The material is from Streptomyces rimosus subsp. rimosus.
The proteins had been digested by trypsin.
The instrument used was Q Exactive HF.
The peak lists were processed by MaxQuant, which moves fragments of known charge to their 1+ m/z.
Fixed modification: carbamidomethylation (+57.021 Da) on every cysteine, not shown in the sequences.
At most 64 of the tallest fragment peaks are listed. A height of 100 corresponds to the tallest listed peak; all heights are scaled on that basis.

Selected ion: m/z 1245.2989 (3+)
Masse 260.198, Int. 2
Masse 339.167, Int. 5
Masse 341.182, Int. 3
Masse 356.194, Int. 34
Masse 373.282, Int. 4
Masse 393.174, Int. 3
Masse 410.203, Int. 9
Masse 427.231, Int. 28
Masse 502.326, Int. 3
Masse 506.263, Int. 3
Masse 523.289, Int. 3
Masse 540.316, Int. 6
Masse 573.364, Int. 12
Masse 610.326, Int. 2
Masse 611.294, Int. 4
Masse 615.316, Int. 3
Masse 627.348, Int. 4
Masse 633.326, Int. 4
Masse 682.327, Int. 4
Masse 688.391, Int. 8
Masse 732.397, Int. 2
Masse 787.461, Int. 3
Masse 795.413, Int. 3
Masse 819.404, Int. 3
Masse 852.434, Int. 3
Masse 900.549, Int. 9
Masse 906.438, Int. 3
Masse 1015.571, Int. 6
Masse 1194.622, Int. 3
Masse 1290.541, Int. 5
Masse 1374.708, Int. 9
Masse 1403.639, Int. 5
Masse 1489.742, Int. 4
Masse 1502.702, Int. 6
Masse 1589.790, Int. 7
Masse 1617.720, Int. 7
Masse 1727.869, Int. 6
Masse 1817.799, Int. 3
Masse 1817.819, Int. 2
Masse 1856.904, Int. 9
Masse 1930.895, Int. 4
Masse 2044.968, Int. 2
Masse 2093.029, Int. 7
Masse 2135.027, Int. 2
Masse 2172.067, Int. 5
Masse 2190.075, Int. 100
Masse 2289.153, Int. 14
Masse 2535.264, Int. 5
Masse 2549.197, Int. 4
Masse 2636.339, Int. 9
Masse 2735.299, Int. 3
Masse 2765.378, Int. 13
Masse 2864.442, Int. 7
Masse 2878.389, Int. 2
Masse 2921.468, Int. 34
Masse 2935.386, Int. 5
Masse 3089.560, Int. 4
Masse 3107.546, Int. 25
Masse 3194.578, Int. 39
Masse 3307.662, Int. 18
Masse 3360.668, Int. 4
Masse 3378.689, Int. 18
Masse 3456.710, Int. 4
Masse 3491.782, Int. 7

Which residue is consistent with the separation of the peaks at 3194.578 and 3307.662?
Difference 113.084, in line with leucine or isoleucine (L/I) (residue mass 113.084).

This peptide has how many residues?
Peptide length = 33 residues.

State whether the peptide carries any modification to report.
No modification to report.

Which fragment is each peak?
y(2) = 260.198 | y(3) = 373.282 | y(4) = 502.326 | y(5) = 573.364 | y(6) = 688.391 | y(7) = 787.461 | y(8) = 900.549 | y(9) = 1015.571 | y(13) = 1489.742 | y(15) = 1727.869 | y(16) = 1856.904 | y(18) = 2093.029 | y(19) = 2190.075 | y(20) = 2289.153 | y(21)(2+) = 1194.622 | y(23) = 2636.339 | y(24) = 2765.378 | y(25) = 2864.442 | y(26) = 2921.468 | y(27) = 3107.546 | y(28) = 3194.578 | y(29) = 3307.662 | y(30) = 3378.689 | y(31) = 3491.782 | b(3) = 356.194 | b(4) = 427.231 | b(5) = 540.316 | b(6) = 627.348 | y(19)-H2O = 2172.067 | y(27)-H2O = 3089.560 | y(30)-H2O = 3360.668 | b(3)-NH3 = 339.167 | b(4)-NH3 = 410.203 | b(5)-NH3 = 523.289 | b(6)-NH3 = 610.326 | b(7)-H2O = 795.413 | b(8)-H2O = 852.434 | b(31)-H2O = 3456.710

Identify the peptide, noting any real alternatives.
NQLALSWGVETFVVPHVEHTDEMVDLVDAELLK
P(correct): 99%

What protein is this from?
Pyruvate kinase (pyk1, A0ABY3YYB1), residues 406 to 438.

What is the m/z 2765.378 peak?
m/z 2765.378, ion y(24), the last 24 residues (ETFVVPHVEHTDEMVDLVDAELLK), charge 1+.

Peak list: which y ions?
y2, y3, y4, y5, y6, y7, y8, y9, y13, y15, y16, y18, y19, y20, y21, y23, y24, y25, y26, y27, y28, y29, y30 and y31.